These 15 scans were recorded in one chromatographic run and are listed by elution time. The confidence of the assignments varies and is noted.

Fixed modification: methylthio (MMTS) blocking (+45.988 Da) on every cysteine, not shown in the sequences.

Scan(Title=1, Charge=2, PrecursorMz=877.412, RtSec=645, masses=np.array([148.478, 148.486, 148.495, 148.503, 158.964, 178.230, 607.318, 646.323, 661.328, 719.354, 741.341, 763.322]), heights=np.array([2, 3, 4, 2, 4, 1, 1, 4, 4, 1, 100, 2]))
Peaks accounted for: -
Proposed peptide: none found

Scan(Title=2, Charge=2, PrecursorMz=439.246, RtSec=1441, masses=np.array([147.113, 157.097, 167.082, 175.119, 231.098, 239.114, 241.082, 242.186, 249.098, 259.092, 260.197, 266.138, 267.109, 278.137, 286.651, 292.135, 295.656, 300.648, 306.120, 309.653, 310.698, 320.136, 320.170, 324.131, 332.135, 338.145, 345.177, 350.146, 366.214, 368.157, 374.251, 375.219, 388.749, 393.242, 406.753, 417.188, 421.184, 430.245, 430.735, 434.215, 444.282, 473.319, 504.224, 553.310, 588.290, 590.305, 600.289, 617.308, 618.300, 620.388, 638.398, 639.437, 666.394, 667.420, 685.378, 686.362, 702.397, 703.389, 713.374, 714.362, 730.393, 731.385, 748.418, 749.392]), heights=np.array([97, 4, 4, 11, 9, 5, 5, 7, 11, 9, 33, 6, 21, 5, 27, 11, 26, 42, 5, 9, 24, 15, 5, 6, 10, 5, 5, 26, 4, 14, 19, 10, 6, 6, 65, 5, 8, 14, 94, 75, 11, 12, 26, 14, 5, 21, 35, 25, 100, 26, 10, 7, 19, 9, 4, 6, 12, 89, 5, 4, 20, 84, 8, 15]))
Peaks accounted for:
mz,ion
147.11,y1
242.19,y2-H2O
260.20,y2
266.14,b4(2+)
300.65,b5-H2O(2+)
309.65,b5(2+)
320.17,b2
417.19,b3-NH3
430.25,p-H2O(2+)
430.74,p-NH3(2+)
434.22,b3
444.28,y4
590.31,a5
600.29,b5-H2O
618.30,b5
703.39,a6
713.37,b6-H2O
714.36,b6-NH3
731.39,b6
Proposed peptide: RYNPSLK
Estimated probability: 55%

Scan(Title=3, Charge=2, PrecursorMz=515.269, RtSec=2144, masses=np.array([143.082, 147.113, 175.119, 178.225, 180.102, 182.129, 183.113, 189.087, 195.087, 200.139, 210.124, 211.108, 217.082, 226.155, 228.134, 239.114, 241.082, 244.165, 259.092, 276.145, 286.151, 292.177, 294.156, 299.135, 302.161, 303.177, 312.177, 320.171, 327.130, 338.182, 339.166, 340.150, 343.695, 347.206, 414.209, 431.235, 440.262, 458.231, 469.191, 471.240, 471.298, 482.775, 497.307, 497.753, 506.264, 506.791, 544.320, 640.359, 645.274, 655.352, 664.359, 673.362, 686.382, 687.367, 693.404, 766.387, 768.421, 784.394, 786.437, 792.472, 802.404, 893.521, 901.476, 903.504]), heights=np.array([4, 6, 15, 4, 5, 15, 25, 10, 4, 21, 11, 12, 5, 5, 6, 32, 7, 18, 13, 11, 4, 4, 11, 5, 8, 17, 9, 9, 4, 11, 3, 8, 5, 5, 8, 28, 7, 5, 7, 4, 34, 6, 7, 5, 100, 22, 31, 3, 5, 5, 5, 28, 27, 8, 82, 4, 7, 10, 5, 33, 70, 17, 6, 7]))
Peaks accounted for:
mz,ion
175.12,y1
200.14,a2
210.12,b2-H2O
211.11,b2-NH3
228.13,b2
241.08,internal EE-H2O
259.09,internal EE
286.15,y2-NH3
303.18,y2
339.17,b3-H2O
340.15,b3-NH3
414.21,y3-NH3
431.24,y3
469.19,b4-NH3
506.26,p-H2O(2+)
544.32,y4
655.35,y5-H2O
673.36,y5
784.39,y6-H2O
802.40,y6
901.48,y7
Proposed peptide: QVEELQQR
Estimated probability: 99%
Apparently also in the isolation window: HTVPGVPPAR (2+, m/z 515.79): b2 239.11, b3 338.18, y4 440.26, y7 693.40, y8 792.47, y9 893.52

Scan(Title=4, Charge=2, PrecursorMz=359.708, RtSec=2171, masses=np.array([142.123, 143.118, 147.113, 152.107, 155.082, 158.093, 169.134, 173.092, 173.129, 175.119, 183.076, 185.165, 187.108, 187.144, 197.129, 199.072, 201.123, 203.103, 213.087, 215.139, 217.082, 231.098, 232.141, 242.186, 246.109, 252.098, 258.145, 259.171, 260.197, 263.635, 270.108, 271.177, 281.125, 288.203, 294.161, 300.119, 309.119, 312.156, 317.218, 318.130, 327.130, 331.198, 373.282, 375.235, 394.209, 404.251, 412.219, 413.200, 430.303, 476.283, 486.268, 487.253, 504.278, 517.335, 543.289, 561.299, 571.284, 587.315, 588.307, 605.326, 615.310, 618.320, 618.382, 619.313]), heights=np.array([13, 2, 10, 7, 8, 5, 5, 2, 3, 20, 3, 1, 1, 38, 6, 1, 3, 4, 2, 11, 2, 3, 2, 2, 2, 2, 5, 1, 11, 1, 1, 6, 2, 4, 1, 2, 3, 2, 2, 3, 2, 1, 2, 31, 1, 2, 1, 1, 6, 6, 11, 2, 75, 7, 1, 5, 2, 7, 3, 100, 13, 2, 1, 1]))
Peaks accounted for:
mz,ion
147.11,y1
187.11,y2-NH3
187.14,a2
197.13,b2-H2O
199.07,internal TD-H2O
215.14,b2
217.08,internal TD
258.15,b5(2+)
294.16,y6-H2O(2+)
312.16,b3-H2O
486.27,y5-H2O
487.25,y5-NH3
504.28,y5
587.32,y6-H2O
605.33,y6
Proposed peptide: LTDGKGK
Estimated probability: 50%

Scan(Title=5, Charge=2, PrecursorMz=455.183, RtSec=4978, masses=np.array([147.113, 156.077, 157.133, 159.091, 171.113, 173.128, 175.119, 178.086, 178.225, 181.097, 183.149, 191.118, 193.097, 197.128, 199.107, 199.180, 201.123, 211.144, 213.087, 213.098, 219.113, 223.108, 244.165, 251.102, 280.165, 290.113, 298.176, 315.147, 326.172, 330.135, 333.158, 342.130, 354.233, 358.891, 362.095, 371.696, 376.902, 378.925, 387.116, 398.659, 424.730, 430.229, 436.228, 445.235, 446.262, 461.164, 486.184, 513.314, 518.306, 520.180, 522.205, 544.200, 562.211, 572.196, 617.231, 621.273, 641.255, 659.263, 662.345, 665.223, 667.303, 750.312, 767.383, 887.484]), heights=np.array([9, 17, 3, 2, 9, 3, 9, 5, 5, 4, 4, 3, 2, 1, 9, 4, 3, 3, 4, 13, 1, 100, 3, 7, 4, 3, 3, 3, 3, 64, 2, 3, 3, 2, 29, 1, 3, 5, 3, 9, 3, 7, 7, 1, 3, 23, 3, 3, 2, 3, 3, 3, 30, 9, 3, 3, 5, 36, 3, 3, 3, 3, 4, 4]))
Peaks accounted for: -
Proposed peptide: no reliable match

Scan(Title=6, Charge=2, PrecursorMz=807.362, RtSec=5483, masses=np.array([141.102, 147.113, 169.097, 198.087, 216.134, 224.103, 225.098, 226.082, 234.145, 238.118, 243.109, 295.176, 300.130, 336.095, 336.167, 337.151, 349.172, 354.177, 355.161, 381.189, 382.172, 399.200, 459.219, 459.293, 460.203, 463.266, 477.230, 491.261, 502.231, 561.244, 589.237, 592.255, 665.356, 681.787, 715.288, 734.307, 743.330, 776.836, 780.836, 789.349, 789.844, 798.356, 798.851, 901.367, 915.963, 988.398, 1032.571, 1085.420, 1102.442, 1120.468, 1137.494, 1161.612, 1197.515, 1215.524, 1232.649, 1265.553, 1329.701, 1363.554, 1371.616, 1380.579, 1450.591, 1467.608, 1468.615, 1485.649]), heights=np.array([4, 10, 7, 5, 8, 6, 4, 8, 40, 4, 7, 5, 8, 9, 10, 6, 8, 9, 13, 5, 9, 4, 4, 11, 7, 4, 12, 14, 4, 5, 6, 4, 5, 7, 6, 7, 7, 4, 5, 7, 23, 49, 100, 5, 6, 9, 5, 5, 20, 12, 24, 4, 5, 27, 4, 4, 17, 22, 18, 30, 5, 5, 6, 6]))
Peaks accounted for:
mz,ion
147.11,y1
216.13,y2-H2O
234.15,y2
349.17,y3
459.22,y4-H2O
460.20,y4-NH3
477.23,y4
681.79,b12-H2O(2+)
734.31,b13(2+)
798.36,p-H2O(2+)
798.85,p-NH3(2+)
1120.47,b10-NH3
1137.49,b10
1265.55,b11
1363.55,b12-NH3
1380.58,b12
1450.59,b13-NH3
1467.61,b13
1468.62,b13+i
Proposed peptide: CVLNEDTTKSQDSK
Estimated probability: 30%

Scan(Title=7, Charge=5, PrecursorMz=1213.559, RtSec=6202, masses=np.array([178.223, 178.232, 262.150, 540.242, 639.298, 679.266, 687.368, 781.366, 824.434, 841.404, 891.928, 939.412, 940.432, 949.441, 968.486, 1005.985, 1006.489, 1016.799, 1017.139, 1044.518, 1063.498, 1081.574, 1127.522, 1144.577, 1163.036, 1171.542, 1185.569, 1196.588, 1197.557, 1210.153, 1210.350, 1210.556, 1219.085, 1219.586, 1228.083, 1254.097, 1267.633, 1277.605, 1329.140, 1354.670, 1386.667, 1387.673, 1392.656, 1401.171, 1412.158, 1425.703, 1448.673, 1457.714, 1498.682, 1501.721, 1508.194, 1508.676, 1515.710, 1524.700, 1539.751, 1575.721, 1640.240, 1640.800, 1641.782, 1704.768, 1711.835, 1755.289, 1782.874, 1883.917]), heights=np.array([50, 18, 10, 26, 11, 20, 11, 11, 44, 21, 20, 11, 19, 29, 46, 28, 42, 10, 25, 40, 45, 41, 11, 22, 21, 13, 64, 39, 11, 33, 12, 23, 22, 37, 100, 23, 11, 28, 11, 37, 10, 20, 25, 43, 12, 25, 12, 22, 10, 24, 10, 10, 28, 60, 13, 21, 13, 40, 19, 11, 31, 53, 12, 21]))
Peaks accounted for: -
Proposed peptide: no reliable match

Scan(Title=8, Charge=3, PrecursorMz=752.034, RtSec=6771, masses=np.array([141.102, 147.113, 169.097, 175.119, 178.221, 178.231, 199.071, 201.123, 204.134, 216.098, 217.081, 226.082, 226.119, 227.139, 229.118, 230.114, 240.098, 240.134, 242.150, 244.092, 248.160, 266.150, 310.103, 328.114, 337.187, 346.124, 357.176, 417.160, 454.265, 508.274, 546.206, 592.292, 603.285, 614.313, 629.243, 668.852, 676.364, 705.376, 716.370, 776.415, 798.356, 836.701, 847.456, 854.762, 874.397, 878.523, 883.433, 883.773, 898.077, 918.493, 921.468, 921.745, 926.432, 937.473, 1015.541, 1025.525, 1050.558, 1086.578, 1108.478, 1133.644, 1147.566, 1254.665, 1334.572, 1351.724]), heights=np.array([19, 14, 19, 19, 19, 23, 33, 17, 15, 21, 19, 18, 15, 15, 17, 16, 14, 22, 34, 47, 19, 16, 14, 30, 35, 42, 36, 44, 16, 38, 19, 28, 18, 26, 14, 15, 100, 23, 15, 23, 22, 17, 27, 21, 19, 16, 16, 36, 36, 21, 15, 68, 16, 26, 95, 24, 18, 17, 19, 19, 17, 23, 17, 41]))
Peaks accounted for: -
Proposed peptide: none found

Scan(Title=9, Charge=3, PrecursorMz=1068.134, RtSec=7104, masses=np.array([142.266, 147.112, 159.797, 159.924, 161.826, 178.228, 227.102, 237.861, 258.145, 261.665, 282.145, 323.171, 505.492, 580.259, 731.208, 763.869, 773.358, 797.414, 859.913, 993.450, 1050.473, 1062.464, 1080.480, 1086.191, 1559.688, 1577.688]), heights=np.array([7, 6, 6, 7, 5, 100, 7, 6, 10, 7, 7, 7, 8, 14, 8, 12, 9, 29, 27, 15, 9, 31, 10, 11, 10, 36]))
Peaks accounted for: -
Proposed peptide: unknown

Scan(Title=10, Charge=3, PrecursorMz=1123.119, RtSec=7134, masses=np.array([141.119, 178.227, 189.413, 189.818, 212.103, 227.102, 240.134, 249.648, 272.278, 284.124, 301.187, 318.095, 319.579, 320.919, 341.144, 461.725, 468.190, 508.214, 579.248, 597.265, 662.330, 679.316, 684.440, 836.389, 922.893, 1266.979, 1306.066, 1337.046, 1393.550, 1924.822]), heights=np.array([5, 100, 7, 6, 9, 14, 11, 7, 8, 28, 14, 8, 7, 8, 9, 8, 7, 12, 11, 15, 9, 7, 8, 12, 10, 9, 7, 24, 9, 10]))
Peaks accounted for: -
Proposed peptide: no confident match

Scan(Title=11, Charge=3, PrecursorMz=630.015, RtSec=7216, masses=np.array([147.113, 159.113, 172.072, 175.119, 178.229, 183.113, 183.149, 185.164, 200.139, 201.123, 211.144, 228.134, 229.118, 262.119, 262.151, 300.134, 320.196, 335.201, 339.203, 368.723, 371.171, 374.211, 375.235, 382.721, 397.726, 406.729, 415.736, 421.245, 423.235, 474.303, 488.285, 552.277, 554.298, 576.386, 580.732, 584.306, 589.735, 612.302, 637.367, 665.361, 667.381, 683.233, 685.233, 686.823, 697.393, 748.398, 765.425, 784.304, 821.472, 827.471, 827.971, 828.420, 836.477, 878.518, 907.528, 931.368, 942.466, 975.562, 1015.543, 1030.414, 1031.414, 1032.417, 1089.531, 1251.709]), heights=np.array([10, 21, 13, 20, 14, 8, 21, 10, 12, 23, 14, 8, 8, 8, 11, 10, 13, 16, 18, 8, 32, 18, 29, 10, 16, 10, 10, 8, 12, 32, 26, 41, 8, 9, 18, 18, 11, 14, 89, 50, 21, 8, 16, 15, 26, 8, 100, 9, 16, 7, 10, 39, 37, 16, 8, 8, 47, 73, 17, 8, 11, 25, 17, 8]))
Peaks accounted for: -
Proposed peptide: none found

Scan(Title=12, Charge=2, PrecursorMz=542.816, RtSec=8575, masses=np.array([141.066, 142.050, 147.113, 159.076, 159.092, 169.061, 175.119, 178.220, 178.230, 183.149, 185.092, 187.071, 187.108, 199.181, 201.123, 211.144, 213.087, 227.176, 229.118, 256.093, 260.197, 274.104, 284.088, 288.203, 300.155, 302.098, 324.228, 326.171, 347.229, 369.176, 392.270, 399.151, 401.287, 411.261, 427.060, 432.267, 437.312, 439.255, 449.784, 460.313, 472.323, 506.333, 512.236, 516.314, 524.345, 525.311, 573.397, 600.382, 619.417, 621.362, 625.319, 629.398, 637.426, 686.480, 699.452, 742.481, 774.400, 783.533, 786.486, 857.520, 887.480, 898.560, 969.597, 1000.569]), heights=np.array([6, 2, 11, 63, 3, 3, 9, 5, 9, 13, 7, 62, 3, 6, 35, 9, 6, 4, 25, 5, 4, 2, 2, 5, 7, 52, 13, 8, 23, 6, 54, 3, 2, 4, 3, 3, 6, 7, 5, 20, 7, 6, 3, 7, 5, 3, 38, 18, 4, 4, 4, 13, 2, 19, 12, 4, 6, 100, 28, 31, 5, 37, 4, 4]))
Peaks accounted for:
mz,ion
147.11,y1
201.12,a2
229.12,b2
260.20,y2
326.17,b3
512.24,b5
573.40,y5
969.60,y9
Proposed peptide: DIPADTVLLK
Estimated probability: 55%

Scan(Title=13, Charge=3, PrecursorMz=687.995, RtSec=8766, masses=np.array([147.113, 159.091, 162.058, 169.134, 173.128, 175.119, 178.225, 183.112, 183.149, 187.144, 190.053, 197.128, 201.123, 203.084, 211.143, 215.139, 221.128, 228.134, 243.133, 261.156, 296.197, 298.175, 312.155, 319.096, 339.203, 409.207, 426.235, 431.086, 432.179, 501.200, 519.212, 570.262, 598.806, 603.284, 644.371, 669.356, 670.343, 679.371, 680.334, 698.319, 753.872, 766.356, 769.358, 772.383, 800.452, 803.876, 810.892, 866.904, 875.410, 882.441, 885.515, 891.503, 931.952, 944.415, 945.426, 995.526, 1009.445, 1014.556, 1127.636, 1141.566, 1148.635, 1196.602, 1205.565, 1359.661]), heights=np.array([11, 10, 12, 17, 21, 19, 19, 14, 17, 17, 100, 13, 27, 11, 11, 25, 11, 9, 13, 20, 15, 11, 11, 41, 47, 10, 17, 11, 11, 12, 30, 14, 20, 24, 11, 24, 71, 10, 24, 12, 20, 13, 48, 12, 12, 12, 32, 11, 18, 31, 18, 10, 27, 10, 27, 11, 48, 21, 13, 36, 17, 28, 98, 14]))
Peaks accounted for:
mz,ion
147.11,y1
162.06,a1
190.05,b1
261.16,y2
298.18,internal LSP
319.10,b2
339.20,internal PLQ
426.24,internal SPLQ
432.18,b3
501.20,b4-H2O
519.21,b4
603.28,y10(2+)
766.36,y6
772.38,y13(2+)
1009.45,y8
1141.57,y10-CH4SO
1205.57,y10
Proposed peptide: [+42.0106]-M[+15.9949]ELSPLQPVNENMLM[+15.9949]NK
Estimated probability: 60%
Alternative assignments: [+42.0106]-M[+15.9949]ELSPLQPVNENM[+15.9949]LMNK - 40%

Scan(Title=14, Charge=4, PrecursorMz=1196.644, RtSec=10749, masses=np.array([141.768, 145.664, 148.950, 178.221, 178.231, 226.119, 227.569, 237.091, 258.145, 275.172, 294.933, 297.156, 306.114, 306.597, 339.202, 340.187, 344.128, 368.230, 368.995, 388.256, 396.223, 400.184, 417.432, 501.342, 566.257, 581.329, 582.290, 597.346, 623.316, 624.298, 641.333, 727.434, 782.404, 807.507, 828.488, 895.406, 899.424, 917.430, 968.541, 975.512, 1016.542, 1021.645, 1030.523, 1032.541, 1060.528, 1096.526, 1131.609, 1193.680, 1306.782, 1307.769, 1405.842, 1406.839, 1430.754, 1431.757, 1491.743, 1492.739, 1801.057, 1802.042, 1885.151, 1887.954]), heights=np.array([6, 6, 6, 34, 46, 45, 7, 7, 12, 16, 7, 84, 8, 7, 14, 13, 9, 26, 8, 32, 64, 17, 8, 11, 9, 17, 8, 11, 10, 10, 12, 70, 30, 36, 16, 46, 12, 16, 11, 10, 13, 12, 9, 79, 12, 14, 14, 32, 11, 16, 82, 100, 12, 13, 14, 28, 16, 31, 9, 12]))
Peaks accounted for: -
Proposed peptide: unassigned

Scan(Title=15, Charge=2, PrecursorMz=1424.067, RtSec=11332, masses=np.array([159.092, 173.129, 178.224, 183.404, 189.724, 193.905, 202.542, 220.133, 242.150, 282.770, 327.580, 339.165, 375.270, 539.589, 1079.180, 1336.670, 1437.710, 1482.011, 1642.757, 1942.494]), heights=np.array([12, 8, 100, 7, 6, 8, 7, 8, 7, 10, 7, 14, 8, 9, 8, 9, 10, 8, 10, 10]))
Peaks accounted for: -
Proposed peptide: no confident match

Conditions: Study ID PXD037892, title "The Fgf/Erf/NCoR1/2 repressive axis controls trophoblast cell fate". The specimen is from Mus musculus. The study asks how Fgf/Erk signalling inhibition in mouse trophoblast stem cells turns the repressor Erf into a partner of the NCoR1/2 co-repressor complex to drive differentiation. Flag-tagged Erf or Tbl1x was pulled down from nuclear extracts of PD0325901-treated cells and interactors were identified by mass spectrometry. These two runs are Tbl1x-3xFlag pull-downs after PD treatment. Sample details: strain: TSGFP trophoblast stem cell line; material: trophoblast stem cells; genotype: Tbl1x-3xFlag overexpression; treatment: PD0325901; dose: 3 µM; extract: anti-FLAG co-immunoprecipitation of nuclear extract, on-bead digest; method: Orbitrap Fusion Lumos. Proteins were subjected to digestion with trypsin. The data were collected using HCD fragmentation.